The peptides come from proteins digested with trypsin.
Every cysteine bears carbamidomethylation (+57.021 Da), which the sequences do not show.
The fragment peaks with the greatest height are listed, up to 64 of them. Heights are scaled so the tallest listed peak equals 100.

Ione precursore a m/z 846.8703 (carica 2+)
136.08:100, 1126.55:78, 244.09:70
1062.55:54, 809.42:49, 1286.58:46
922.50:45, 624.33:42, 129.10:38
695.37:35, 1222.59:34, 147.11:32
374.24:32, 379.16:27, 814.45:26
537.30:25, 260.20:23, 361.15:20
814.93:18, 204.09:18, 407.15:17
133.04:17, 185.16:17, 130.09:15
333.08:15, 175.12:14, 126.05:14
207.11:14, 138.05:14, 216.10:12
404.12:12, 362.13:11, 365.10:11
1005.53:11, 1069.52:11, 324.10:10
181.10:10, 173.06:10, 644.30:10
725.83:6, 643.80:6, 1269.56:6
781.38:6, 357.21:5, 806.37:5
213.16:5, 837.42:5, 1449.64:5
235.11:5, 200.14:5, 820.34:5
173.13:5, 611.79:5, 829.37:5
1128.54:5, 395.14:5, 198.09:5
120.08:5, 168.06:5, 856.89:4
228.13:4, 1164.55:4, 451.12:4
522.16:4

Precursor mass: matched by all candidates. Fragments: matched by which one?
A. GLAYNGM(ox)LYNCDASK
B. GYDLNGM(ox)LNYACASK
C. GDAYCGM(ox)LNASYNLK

(C)
A count of matched b and y ions gives 1 for A, 1 for B and 16 for C.

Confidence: very strong, 99%
Assigned peaks: [(147.11, "y1+ +K"), (260.20, "y2+ +L"), (374.24, "y3+ +N"), (537.30, "y4+ +Y"), (624.33, "y5+ +S"), (695.37, "y6+ +A"), (809.42, "y7+ +N"), (922.50, "y8+ +L"), (1069.52, "y9+ +M(ox)"), (1126.55, "y10+ +G"), (1286.58, "y11+ +C"), (643.80, "y11++"), (1449.64, "y12+ +Y"), (173.06, "b2+ +GD"), (244.09, "b3+ +A"), (407.15, "b4+ +Y"), (129.10, "y1-H2O+"), (130.09, "y1-NH3+"), (357.21, "y3-NH3+"), (1005.53, "y9-CH4SO+"), (1062.55, "y10-CH4SO+"), (1222.59, "y11-CH4SO+"), (1269.56, "y11-NH3+"), (216.10, "a3+"), (379.16, "a4+"), (200.14, "int(LN-CO)"), (207.11, "int(AY-CO)"), (228.13, "int(LN)"), (235.11, "int(AY)"), (324.10, "int(YC)"), (365.10, "int(CGM(ox))"), (395.14, "int(AYC)"), (133.04, "C(cam) immonium"), (136.08, "Y immonium")]